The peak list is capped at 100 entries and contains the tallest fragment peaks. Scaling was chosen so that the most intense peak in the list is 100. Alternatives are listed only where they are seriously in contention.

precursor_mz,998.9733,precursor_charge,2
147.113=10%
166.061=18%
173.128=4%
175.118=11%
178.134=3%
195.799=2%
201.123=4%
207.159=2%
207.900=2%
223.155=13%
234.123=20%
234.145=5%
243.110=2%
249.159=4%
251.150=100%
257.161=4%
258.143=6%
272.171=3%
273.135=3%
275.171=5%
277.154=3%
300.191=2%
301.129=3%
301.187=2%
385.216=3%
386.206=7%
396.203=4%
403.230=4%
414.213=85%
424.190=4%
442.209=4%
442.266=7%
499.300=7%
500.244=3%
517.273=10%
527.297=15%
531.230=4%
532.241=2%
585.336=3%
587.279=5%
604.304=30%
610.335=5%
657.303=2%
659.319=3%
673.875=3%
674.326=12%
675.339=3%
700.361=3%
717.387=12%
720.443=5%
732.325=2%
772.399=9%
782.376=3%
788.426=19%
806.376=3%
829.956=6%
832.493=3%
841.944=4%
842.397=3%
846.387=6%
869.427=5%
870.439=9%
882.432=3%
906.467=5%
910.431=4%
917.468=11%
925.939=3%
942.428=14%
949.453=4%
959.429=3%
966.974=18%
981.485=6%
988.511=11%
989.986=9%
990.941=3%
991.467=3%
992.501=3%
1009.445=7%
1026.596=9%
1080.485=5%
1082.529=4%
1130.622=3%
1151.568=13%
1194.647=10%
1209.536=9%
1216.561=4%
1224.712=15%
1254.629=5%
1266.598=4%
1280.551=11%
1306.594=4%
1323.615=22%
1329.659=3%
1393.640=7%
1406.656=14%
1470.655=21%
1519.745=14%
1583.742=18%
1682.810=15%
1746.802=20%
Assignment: LHYIM[+15.9949]GDYAEALSNQQK (confidence 99%)
Mods: oxidation on M5 | Chemical formula: C87H133N23O29S | Monoisotopic mass: 1995.9360 Da | Mass error: -2.0 ppm | Intensity explained: 72% | Bonds covered: 16 of 16 | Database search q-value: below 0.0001
What each peak is: y1 at 147.113; LS-CO internal at 173.128; LS internal at 201.123; a2 at 223.155; NQ internal at 243.110; YI-CO internal at 249.159; b2 at 251.150; y2-H2O at 257.161; y2-NH3 at 258.143; HY-CO internal at 273.135; y2 at 275.171; YI internal at 277.154; HY internal at 301.129; y3-H2O at 385.216; y3-NH3 at 386.206; b3-H2O at 396.203; y3 at 403.230; b3 at 414.213; YIM[+15.9949] internal at 424.190; a4 at 499.300; y4-NH3 at 500.244; y4 at 517.273; b4 at 527.297; y5-NH3 at 587.279; y5 at 604.304; b5-CH4SO at 610.335; b5 at 674.326; y6-NH3 at 700.361; y6 at 717.387; y7 at 788.426; b7 at 846.387; y16-CH4SO 2+ at 910.431; y8 at 917.468; y16 2+ at 942.428; parent-CH4SO 2+ at 966.974; y9 at 988.511; b8 at 1009.445; b9 at 1080.485; y10 at 1151.568; b10 at 1209.536; b11-CH4SO at 1216.561; y11 at 1266.598; b11 at 1280.551; y12-NH3 at 1306.594; y12 at 1323.615; b12 at 1393.640; y13-CH4SO at 1406.656; y13 at 1470.655; y14-CH4SO at 1519.745; y14 at 1583.742; y15-CH4SO at 1682.810; y15 at 1746.802

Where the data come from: The study covers Homo sapiens and Mus musculus. Proteins were cut into peptides with trypsin. The mass spectrometer was Q Exactive.